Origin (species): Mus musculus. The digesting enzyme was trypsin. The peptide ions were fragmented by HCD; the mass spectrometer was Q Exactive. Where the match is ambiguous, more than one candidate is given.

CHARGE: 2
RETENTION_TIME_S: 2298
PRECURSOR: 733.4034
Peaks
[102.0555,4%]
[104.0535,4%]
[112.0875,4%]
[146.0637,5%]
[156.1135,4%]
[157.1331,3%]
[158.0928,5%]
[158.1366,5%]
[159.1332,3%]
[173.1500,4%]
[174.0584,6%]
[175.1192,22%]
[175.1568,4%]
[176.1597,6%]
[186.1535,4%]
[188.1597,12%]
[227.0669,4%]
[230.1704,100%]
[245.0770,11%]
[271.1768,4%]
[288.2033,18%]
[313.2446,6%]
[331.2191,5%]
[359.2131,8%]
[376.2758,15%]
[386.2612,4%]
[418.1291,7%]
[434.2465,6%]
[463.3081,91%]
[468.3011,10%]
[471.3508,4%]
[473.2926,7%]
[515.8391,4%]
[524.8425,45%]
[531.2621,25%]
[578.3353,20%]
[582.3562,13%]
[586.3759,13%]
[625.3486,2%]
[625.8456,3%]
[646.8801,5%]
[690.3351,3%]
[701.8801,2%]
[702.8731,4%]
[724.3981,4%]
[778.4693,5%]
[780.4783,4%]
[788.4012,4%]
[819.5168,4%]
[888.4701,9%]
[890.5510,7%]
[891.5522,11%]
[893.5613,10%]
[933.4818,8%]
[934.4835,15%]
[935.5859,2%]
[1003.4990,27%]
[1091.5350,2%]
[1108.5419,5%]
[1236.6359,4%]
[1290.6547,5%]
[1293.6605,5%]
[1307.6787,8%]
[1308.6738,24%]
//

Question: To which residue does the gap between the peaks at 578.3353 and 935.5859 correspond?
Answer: The distance between the peaks is 357.2506, which fits the residue mass of lysine (K) with a TMT 6/10/11-plex tag, 357.2579.

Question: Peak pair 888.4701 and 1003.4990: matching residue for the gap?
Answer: Spacing 115.0289 -> aspartate (D), residue mass 115.0269.

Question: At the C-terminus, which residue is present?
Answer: The residue is lysine (K).

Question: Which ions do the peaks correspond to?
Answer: 102.0555 = immonium E, 104.0535 = immonium M, 146.0637 = a1, 174.0584 = b1, 230.1704 = intact tag, 376.2758 = y1, 418.1291 = b3, 463.3081 = y2, 468.3011 = y4++, 515.8391 = y5-H2O++, 524.8425 = y5++, 578.3353 = y3, 582.3562 = y6++, 586.3759 = int(DIK(+229.16)), 646.8801 = y7++, 724.3981 = prec-H2O++, 888.4701 = b5, 935.5859 = y4, 1003.4990 = b6

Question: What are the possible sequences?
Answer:
1) (+42.01)-MEDIK(+229.16)DSK(+229.16)	very high

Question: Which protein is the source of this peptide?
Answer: Ectonucleoside triphosphate diphosphohydrolase 1 (Entpd1, P55772), residues 1 to 8.

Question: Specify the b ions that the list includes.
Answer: b1, b3, b5 and b6.

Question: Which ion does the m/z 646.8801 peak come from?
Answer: Identity of m/z 646.8801: y7++ - the last 7 residues (EDIKDSK), charge 2+.